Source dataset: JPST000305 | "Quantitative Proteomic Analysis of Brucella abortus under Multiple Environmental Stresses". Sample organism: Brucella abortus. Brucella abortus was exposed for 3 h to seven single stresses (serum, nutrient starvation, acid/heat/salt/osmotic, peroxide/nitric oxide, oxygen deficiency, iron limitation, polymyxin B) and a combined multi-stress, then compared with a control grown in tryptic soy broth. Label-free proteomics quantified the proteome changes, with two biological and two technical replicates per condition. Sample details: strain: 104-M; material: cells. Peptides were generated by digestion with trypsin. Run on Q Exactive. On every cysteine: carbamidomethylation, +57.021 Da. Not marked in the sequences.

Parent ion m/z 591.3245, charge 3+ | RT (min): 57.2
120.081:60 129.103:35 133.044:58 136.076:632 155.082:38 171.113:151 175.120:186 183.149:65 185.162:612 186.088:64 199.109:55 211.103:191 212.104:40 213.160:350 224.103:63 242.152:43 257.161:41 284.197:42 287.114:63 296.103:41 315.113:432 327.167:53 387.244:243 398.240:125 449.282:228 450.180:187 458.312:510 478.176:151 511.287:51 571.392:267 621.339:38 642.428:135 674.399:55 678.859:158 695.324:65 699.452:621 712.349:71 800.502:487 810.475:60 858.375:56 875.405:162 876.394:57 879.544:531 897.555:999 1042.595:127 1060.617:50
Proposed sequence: LVANPGCYPTGAIALVR, probability 99%
PTMs: only the fixed ones
Elemental formula: C79H130N22O22S
Error: +3.7 ppm
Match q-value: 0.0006
Organism: Brucella abortus
Measured neutral mass: 1770.952 Da
Explained peaks: immonium C(cam) at 133.044, immonium Y at 136.076, int(PG) at 155.082, int(VA) at 171.113, y1 at 175.120, a2 at 185.162, int(AN) at 186.088, int(PT) at 199.109, int(NP) at 212.104, b2 at 213.160, int(GAI) at 242.152, y2-NH3 at 257.161, b3 at 284.197, int(PGC) at 315.113, int(PTGA) at 327.167, b4 at 398.240, y9++ at 449.282, y4 at 458.312, int(PGCY) at 478.176, int(PTGAIA) at 511.287, y5 at 571.392, y6 at 642.428, y13-H2O++ at 678.859, b7-NH3 at 695.324, y7 at 699.452, b7 at 712.349, y8 at 800.502, b8-NH3 at 858.375, b8 at 875.405, y9-H2O at 879.544, y9 at 897.555, y10-H2O at 1042.595, y10 at 1060.617